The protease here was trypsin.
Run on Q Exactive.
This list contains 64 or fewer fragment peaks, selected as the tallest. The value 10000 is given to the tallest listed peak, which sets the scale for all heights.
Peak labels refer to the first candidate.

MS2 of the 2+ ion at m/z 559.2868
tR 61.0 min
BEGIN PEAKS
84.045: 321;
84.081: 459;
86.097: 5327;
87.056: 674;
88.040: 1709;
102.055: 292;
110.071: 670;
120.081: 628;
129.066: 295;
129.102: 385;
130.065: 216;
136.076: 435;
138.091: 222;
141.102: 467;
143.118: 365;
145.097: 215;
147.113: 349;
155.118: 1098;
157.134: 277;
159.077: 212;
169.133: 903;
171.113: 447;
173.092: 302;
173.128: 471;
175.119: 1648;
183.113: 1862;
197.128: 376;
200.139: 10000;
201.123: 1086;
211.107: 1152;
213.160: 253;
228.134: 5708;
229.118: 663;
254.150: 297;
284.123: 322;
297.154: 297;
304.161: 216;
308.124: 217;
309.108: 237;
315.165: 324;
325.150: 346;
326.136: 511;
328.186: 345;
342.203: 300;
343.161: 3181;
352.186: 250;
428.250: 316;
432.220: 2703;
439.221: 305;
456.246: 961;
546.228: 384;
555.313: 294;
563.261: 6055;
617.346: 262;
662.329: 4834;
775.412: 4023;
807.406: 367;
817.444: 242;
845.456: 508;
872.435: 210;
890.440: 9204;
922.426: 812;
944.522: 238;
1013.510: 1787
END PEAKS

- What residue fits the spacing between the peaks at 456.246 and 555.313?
  Peak-to-peak difference 99.067; matches valine (V), residue mass 99.068.

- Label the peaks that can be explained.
  y1 +R = 175.119; y2 +E = 304.161; y4 +GA = 432.220; y5 +M = 563.261; y6 +V = 662.329; y7 +L = 775.412; y8 +D = 890.440; b2 +NL = 228.134; b3 +D = 343.161; b4 +L = 456.246; b5 +V = 555.313; y8-H2O = 872.435; b2-NH3 = 211.107; b3-H2O = 325.150; b3-NH3 = 326.136; b4-NH3 = 439.221; a1 = 87.056; a2 = 200.139; a3 = 315.165; a4 = 428.250; int GA = 129.066; int LD-CO = 201.123; int LV = 213.160; int LD = 229.118; int DLV = 328.186; int LDL = 342.203; E-H2O immonium = 84.045; L/I immonium = 86.097; D immonium = 88.040; E immonium = 102.055

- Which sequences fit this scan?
  NLDLVMGAER
Estimated confidence: almost certain
Other possibilities: none